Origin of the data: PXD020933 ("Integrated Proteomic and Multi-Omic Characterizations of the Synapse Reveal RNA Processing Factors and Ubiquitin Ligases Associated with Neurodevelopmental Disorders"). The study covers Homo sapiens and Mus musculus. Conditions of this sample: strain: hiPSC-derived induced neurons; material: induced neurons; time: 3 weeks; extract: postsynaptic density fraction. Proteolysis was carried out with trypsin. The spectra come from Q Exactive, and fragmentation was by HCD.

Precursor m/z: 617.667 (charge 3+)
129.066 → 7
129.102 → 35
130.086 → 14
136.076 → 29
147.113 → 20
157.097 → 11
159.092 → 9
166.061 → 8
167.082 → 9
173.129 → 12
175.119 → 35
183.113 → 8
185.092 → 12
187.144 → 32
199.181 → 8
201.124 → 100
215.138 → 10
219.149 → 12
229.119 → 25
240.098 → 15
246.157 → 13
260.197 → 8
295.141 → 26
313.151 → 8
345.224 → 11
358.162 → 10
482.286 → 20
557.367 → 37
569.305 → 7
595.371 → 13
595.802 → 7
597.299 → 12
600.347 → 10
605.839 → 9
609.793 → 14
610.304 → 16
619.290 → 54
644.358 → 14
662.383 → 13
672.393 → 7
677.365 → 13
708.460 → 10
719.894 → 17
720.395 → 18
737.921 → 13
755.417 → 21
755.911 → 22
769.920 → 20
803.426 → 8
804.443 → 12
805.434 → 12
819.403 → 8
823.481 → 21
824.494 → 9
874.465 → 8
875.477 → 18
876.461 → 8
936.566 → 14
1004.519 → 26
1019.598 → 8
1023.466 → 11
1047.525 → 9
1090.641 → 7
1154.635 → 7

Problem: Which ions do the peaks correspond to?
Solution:
ion	m/z
y1+ +R	175.12
y2+ +A	246.16
y3+ +V	345.22
y4+ +H	482.29
y5+ +L	595.37
y6+ +L	708.46
y7+ +D	823.48
y8+ +L	936.57
y10+ +AM[+15.9949]	1154.64
y14++	769.92
b2+ +PS	185.09
b3+ +Q	313.15
b15++	803.43
y9-CH4SO+	1019.60
y10-CH4SO+	1090.64
y10-NH3++	569.31
y14-CH4SO++	737.92
b2-H2O+	167.08
b3-H2O+	295.14
a2+	157.10

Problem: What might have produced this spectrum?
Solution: PSQPSSLAM[+15.9949]LDLLHVAR (0.99)

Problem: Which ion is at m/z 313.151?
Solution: The annotation at m/z 313.151 is b3+, which stands for the first 3 residues (PSQ), charge 1+.

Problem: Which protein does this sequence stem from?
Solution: ALK tyrosine kinase receptor (ALK, Q9UM73, Homo sapiens), residues 1215 to 1231.

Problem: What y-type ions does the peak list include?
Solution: y1, y2, y3, y4, y5, y6, y7, y8, y10 and y14.

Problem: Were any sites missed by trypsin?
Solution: No site was missed.